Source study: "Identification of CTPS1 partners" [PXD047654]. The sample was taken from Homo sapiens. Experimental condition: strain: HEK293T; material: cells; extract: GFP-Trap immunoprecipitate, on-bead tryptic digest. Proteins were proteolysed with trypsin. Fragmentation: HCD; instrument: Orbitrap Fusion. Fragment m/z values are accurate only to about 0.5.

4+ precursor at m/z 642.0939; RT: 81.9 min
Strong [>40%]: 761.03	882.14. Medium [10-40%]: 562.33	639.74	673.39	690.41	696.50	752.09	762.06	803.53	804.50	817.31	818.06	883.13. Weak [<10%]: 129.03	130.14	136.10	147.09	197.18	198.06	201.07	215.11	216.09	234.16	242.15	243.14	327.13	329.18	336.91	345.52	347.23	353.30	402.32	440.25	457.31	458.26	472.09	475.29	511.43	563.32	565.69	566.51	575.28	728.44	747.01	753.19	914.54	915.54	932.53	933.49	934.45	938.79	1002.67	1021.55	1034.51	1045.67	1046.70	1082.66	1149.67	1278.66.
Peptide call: EVTQ(deam)LRHGVQELEIELQSQLSK (confidence 60%); else EVTQLRHGVQ(deam)ELEIELQSQLSK (confidence 15%)
Too few site-determining ions to place the modification firmly.
Assigned peaks, taking the likeliest candidate: 147.09 -> y1; 234.16 -> y2; 347.23 -> y3; 475.29 -> y4; 562.33 -> y5; 690.41 -> y6; 803.53 -> y7; 402.32 -> y7²⁺; 932.53 -> y8; 728.44 -> b6; 1021.55 -> b9; 511.43 -> b9²⁺; 1149.67 -> b10; 575.28 -> b10²⁺; 1278.66 -> b11; 639.74 -> b11²⁺; 696.50 -> b12²⁺; 761.03 -> b13²⁺; 817.31 -> b14²⁺; 882.14 -> b15²⁺; 1002.67 -> b17²⁺; 129.03 -> y1-H2O; 216.09 -> y2-H2O; 329.18 -> y3-H2O; 457.31 -> y4-H2O; 458.26 -> y4-NH3; 673.39 -> y6-NH3; 914.54 -> y8-H2O; 915.54 -> y8-NH3; 752.09 -> b13-H2O²⁺; 201.07 -> a2; 563.32 -> y5 13C; 804.50 -> y7 13C